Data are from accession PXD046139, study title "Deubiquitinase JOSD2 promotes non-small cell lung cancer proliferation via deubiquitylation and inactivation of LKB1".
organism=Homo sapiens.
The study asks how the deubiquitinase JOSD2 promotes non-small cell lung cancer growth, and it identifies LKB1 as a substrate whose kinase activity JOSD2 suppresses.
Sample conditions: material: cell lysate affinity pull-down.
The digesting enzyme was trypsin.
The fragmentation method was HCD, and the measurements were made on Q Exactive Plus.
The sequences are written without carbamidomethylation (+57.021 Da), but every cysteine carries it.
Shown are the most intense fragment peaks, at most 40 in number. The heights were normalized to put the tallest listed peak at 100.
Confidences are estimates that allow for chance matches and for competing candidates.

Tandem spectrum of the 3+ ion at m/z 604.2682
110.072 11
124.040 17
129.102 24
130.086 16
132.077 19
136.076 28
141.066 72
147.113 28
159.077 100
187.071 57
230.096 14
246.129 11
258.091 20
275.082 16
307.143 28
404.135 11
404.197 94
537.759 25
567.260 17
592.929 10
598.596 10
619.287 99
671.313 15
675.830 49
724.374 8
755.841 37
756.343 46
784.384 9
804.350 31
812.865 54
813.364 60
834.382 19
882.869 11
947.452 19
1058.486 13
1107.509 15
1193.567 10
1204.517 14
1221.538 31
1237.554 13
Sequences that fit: {"GENCLYLHNE(+14.02)YPCK": 0.85}
Mods: methylation on E10 | Elemental formula: C78H115N21O25S2 | Monoisotopic mass: 1809.7814 Da | Matched intensity: 74% | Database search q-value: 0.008 | From protein: Zinc finger CCCH domain-containing protein 8 (ZC3H8, Q8N5P1) | Species: Homo sapiens | Precursor neutral mass: 1809.783 Da
Ion assignments:
110.072 11 H immonium
124.040 17 n/a
129.102 24 y1-H2O
130.086 16 y1-NH3
132.077 19 n/a
136.076 28 Y immonium
141.066 72 n/a
147.113 28 y1
159.077 100 a2
187.071 57 b2
230.096 14 int. PC-CO
246.129 11 n/a
258.091 20 int. PC
275.082 16 int. NC
307.143 28 y2
404.135 11 n/a
404.197 94 y3
537.759 25 y8(2+)
567.260 17 y4
592.929 10 n/a
598.596 10 precursor-NH3(3+)
619.287 99 y9(2+)
671.313 15 n/a
675.830 49 y10(2+)
724.374 8 n/a
755.841 37 y11(2+)
756.343 46 y11(2+) isotope
784.384 9 n/a
804.350 31 y12-NH3(2+)
812.865 54 y12(2+)
813.364 60 y12(2+) isotope
834.382 19 n/a
882.869 11 n/a
947.452 19 n/a
1058.486 13 n/a
1107.509 15 n/a
1193.567 10 n/a
1204.517 14 n/a
1221.538 31 n/a
1237.554 13 y9